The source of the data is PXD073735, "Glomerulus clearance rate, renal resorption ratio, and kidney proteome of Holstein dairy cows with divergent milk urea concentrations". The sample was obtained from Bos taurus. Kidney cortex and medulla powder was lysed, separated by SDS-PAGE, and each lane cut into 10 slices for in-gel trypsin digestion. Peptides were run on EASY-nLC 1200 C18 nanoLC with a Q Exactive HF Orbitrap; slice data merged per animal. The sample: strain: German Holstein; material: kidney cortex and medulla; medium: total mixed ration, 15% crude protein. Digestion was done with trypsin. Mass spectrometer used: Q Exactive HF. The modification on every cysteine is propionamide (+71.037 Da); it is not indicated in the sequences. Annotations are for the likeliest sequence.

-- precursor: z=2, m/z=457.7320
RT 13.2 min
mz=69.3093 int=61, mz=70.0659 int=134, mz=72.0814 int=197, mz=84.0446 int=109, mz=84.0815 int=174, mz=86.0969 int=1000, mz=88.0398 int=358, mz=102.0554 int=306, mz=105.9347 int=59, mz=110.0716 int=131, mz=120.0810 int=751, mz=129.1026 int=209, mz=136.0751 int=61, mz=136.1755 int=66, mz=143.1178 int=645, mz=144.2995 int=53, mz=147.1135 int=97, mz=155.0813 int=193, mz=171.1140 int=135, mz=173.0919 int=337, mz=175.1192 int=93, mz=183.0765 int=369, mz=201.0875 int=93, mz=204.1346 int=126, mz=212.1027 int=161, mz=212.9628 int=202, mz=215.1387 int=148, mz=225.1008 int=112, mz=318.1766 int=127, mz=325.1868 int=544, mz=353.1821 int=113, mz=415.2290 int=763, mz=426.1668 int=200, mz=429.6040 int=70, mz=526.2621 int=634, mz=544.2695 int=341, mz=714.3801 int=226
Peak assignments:
* 70.07 = P immonium
* 84.04 = E-H2O immonium
* 84.08 = K-NH3 immonium
* 86.10 = L/I immonium
* 102.06 = a1
* 129.10 = y1-H2O
* 143.12 = int. GI-CO
* 147.11 = y1
* 171.11 = int. GI
* 173.09 = a2
* 183.08 = b2-H2O
* 201.09 = b2
* 204.13 = y2
* 212.10 = int. PN
* 318.18 = y3
* 353.18 = b4-H2O
* 415.23 = y4
* 526.26 = y5-H2O
* 544.27 = y5
* 714.38 = y7
Top hit: EAGIEPNGK
Probability correct: 99%
Precursor error: -1.2 ppm
Explained intensity: 65%
Backbone bonds with an ion: 6 of 8
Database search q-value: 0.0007
Neutral mass: 913.449 Da
Stretches of unproven order: E1-A2, G3-I4